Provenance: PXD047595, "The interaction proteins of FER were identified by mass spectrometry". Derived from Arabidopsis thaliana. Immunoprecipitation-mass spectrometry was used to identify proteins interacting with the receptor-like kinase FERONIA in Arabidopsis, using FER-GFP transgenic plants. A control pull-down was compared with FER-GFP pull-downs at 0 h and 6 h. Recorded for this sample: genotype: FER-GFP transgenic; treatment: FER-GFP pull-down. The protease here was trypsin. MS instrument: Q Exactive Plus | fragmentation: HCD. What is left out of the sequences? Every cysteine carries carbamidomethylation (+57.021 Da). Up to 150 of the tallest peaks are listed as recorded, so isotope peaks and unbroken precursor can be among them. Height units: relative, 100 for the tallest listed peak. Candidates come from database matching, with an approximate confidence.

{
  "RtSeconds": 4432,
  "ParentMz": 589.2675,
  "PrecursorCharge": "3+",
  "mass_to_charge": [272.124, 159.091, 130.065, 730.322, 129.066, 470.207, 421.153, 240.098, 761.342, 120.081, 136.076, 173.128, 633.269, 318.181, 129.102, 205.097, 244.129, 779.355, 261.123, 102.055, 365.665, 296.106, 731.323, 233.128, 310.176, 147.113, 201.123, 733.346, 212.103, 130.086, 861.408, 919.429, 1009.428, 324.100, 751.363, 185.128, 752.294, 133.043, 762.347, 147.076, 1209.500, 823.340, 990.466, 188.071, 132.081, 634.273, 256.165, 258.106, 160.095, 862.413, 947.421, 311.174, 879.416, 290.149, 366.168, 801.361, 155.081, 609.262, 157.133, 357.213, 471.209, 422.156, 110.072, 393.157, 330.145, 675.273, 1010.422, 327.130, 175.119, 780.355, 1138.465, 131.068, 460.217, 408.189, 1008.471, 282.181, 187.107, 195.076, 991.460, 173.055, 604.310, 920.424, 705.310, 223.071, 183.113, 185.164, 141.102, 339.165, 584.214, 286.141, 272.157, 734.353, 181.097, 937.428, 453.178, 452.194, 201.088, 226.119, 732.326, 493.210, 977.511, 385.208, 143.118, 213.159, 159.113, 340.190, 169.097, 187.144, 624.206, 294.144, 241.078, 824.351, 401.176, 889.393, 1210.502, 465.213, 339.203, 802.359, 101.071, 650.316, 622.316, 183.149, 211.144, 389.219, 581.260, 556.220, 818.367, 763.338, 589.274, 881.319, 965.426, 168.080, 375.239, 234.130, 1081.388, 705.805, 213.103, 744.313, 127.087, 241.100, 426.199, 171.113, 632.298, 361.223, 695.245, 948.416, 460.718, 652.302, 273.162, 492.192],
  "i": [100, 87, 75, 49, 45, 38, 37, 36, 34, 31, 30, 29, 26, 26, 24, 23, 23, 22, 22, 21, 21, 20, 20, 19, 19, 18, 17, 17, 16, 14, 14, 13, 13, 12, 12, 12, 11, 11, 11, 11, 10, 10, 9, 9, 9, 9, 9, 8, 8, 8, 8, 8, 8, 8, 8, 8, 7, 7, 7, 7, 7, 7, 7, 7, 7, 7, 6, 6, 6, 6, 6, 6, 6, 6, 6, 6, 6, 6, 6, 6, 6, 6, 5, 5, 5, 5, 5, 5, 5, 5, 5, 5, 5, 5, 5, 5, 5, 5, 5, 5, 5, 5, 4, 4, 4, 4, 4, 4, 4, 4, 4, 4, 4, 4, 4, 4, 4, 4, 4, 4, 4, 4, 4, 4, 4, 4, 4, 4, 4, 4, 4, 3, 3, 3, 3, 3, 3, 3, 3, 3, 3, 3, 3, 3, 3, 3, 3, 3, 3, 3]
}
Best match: EQVSLAEWAPYCYK with a sodium ion in place of a proton (+21.982 Da); the site is not settled
How sure: 90%
Observed mass: 1764.781 Da
Annotated peaks:
immonium W: 159.091
y5: 730.322
y3: 470.207
internal PYC: 421.153
b2-H2O: 240.098
b7-H2O: 761.342
immonium Y: 136.076
y4: 633.269
y1-H2O: 129.102
b7: 779.355
a1: 102.055
y5^2: 365.665
y5 M+1: 731.323
y2: 310.176
y1: 147.113
y1-NH3: 130.086
a7: 751.363
immonium C(cam): 133.043
b7-H2O M+1: 762.347
y2-NH3^2: 147.076
y9: 1209.500
y4 M+1: 634.273
b2: 258.106
immonium W M+1: 160.095
b8-H2O: 947.421
y5^2 M+1: 366.168
y6: 801.361
y3 M+1: 471.209
internal PYC M+1: 422.156
b7 M+1: 780.355
y8: 1138.465
y11^2: 705.310
b3-H2O: 339.165
internal PYCY: 584.214
y3-NH3: 453.178
y3-H2O: 452.194
y5 M+2: 732.326
y9 M+1: 1210.502
y6 M+1: 802.359
immonium Q: 101.071
b8: 965.426
y11^2 M+1: 705.805
b2-H2O M+1: 241.100
b4-H2O: 426.199
b8-H2O M+1: 948.416
internal APYC: 492.192